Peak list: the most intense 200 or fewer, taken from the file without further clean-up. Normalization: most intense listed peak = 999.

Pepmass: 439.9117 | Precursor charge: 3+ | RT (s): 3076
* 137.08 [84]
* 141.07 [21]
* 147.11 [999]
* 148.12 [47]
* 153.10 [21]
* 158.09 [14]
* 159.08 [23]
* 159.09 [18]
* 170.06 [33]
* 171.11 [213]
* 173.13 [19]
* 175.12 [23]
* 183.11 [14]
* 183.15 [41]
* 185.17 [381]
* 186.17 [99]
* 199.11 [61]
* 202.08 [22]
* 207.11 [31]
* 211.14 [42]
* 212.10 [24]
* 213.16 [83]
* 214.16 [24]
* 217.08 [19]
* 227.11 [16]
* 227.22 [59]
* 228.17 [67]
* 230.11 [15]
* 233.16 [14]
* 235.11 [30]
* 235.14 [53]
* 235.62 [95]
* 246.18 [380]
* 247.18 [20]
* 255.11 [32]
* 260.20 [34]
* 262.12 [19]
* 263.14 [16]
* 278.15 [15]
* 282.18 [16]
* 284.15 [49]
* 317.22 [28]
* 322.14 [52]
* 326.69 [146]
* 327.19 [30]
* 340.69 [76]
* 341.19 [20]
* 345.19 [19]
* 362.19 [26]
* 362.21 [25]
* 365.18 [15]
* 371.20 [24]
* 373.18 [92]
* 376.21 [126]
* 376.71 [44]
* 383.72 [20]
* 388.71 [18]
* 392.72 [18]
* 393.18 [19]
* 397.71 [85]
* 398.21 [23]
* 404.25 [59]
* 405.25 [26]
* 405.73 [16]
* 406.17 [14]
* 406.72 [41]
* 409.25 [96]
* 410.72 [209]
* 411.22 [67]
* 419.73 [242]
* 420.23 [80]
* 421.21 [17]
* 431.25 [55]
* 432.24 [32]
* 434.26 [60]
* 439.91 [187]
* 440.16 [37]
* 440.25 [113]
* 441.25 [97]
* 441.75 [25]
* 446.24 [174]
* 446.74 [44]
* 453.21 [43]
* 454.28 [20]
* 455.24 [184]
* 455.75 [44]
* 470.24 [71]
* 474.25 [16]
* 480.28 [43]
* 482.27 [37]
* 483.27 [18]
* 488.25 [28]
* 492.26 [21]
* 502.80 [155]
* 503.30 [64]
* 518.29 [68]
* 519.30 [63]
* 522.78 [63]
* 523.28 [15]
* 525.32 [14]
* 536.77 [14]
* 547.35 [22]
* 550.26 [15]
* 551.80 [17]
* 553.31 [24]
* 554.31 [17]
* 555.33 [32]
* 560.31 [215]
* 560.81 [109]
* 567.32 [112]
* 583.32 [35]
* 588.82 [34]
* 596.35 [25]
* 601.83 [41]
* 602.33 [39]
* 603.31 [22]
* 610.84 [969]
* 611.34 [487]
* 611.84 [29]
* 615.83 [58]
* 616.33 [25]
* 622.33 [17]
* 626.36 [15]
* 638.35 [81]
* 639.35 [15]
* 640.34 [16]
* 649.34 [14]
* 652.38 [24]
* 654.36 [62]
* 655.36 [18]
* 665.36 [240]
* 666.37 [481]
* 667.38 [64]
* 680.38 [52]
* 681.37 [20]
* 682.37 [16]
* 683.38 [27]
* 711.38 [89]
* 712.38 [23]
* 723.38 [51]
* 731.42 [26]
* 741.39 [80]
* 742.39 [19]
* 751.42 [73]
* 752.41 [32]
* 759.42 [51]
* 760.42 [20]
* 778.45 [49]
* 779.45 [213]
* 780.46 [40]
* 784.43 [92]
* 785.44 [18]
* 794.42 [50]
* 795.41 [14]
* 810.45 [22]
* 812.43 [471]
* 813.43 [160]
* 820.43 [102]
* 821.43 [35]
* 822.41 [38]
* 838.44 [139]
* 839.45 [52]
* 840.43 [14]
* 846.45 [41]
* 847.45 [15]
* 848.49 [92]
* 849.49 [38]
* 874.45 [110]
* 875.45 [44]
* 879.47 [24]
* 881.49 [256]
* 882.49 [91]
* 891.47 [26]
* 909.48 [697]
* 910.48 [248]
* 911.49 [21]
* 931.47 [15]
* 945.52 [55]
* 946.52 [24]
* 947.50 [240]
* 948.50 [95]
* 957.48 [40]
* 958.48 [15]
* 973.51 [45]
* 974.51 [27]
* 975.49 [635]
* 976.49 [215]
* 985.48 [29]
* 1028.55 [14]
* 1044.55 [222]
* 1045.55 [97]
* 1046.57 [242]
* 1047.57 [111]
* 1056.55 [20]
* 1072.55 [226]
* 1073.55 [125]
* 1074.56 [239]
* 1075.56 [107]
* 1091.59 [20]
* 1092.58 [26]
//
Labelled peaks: 147.11 is y1; 246.18 is y2; 409.25 is y3; 480.28 is y4; 567.32 is y5; 638.35 is y6; 848.49 is y8; 502.80 is y9^2+; 560.31 is y10^2+; 610.84 is y11^2+; 199.11 is b2; 470.24 is b4; 235.62 is b4^2+; 284.15 is b5^2+; 680.38 is b6; 340.69 is b6^2+; 751.42 is b7; 376.21 is b7^2+; 838.44 is b8; 419.73 is b8^2+; 909.48 is b9; 455.24 is b9^2+; 1072.55 is b10; 536.77 is b10^2+; 228.17 is y2-H2O; 551.80 is y10-NH3^2+; 601.83 is y11-H2O^2+; 453.21 is b4-NH3; 550.26 is b5-NH3; 820.43 is b8-H2O; 410.72 is b8-H2O^2+; 891.47 is b9-H2O; 446.24 is b9-H2O^2+; 171.11 is a2; 652.38 is a6; 810.45 is a8; 881.49 is a9; 1044.55 is a10; 439.91 is p^3+; 141.07 is internal AS-H2O; 159.08 is internal AS; 183.15 is internal PL-CO; 207.11 is internal AY-CO; 211.14 is internal PL; 212.10 is internal ASA-H2O; 217.08 is internal TD; 230.11 is internal ASA; 235.11 is internal AY; 235.14 is internal YV-CO; 263.14 is internal YV; 282.18 is internal PLA; 322.14 is internal SAY; 373.18 is internal TDR; 393.18 is internal ASAY; 421.21 is internal SAYV; 482.27 is internal DRPL; 603.31 is internal PLASAY; 148.12 is y1 iso1; 247.18 is y2 iso1; 341.19 is b6^2+ iso1; 376.71 is b7^2+ iso1; 411.22 is b8-H2O^2+ iso1; 420.23 is b8^2+ iso1; 440.25 is p^3+ iso1; 446.74 is b9-H2O^2+ iso1; 455.75 is b9^2+ iso1; 483.27 is internal DRPL iso1; 503.30 is y9^2+ iso1; 560.81 is y10^2+ iso1; 602.33 is y11-H2O^2+ iso1; 611.34 is y11^2+ iso1; 611.84 is y11^2+ iso2; 639.35 is y6 iso1; 681.37 is b6 iso1; 682.37 is b6 iso2; 752.41 is b7 iso1; 821.43 is b8-H2O iso1; 839.45 is b8 iso1; 849.49 is y8 iso1; 882.49 is a9 iso1; 910.48 is b9 iso1; 911.49 is b9 iso2; 1045.55 is a10 iso1; 1073.55 is b10 iso1
Ranked matches:
1) PTDRPLASAYVK (high)
PTMs: none
Calculated monoisotopic mass: 1316.7089 Da
Share of listed intensity explained: 56%
Bonds covered: 11 of 11
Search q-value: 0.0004
Protein: Vitellogenin 7 precursor (vtg7, A3KMS4)
Position in protein: 721-732
Organism: Danio rerio
Measured neutral mass: 1316.713 Da
Cleavage: one end was not made by the enzyme

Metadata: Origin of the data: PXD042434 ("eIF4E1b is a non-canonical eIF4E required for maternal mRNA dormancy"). The sample comes from Danio rerio. Anti-GFP agarose immunoprecipitation from oocyte or embryo lysates, on-bead tryptic digestion; nanoLC (PepMap C18, 120 min gradient) on Orbitrap Exploris 480 or Orbitrap Eclipse with FAIMS, data-dependent acquisition. Protease: trypsin. These are HCD spectra.